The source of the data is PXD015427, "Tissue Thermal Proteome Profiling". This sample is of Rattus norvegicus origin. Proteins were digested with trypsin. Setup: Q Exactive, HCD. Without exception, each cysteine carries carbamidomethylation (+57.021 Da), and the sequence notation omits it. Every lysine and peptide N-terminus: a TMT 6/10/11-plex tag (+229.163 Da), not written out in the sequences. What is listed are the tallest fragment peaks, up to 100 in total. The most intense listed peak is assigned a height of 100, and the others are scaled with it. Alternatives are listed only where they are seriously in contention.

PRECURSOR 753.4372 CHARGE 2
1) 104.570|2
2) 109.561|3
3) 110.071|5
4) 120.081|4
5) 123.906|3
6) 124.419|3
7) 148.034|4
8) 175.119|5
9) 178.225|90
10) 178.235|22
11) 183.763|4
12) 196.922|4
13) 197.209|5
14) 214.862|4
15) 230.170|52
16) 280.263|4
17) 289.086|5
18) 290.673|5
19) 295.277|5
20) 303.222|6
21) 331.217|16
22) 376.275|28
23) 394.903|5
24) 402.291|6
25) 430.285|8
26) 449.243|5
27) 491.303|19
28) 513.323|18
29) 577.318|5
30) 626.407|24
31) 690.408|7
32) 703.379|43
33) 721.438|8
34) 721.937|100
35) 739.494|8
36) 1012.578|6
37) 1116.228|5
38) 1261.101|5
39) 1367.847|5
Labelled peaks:
* 230.170 = tag ion
* 303.222 = a1
* 331.217 = b1
* 376.275 = y1
* 402.291 = a2
* 430.285 = b2
* 491.303 = y2
* 513.323 = b3-CH4SO
* 577.318 = b3
* 626.407 = b4-CH4SO
* 690.408 = b4
* 703.379 = y4
* 721.438 = precursor-CH4SO++
* 739.494 = b5-CH4SO
* 1012.578 = y7-CH4SO
Top hit: TVM(+15.99)LIPDDK - almost certain
Chemical formula: C61[13C]8H118N12[15N]2O20S
Cleavages seen: 7 of 8
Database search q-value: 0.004
Measured neutral mass: 1504.860 Da
Residues the ladder does not order: P6-D7